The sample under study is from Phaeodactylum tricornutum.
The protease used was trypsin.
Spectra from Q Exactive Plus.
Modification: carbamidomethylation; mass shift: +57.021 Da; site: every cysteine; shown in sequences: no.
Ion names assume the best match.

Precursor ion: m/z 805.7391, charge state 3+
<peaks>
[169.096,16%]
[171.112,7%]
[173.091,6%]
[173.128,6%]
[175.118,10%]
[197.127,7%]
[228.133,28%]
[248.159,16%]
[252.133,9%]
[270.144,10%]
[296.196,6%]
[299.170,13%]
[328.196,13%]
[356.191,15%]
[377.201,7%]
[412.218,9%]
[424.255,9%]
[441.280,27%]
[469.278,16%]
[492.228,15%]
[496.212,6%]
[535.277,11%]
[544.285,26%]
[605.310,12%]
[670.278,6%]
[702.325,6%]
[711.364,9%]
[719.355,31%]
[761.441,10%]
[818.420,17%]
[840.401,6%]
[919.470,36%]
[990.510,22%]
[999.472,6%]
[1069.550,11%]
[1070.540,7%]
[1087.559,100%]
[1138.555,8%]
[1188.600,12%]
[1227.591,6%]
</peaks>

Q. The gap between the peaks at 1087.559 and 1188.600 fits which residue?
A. The gap is 101.041, which matches threonine (T), residue mass 101.048.

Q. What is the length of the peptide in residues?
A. Peptide length = 27 residues.

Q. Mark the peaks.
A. y(2) = 248.159; y(3) = 377.201; y(4) = 492.228; y(5) = 605.310; y(6) = 719.355; y(7) = 818.420; y(8) = 919.470; y(9) = 990.510; y(10) = 1087.559; y(10)²⁺ = 544.285; y(11) = 1188.600; b(3) = 228.133; b(4) = 299.170; b(5) = 356.191; b(6) = 469.278; b(16) = 1227.591; y(6)-NH3 = 702.325; y(10)-H2O = 1069.550; y(10)-NH3 = 1070.540; y(10)-H2O²⁺ = 535.277; a(5) = 328.196; a(6) = 441.280; int. PA = 169.096; int. GI = 171.112; int. AT = 173.091; int. ATP-H2O = 252.133; int. ATP = 270.144

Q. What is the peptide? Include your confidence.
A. GGIAGLGGPSGGTSSATPATVNLDETK [99%]

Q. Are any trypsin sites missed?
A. The peptide contains none.

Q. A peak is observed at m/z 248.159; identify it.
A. The ion y(2) gives the peak at m/z 248.159; it corresponds to the last 2 residues (TK), charge 1+.

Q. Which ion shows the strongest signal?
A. m/z 1087.559: y(10), the last 10 residues (PATVNLDETK), charge 1+.

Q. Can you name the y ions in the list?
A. y2, y3, y4, y5, y6, y7, y8, y9, y10 and y11.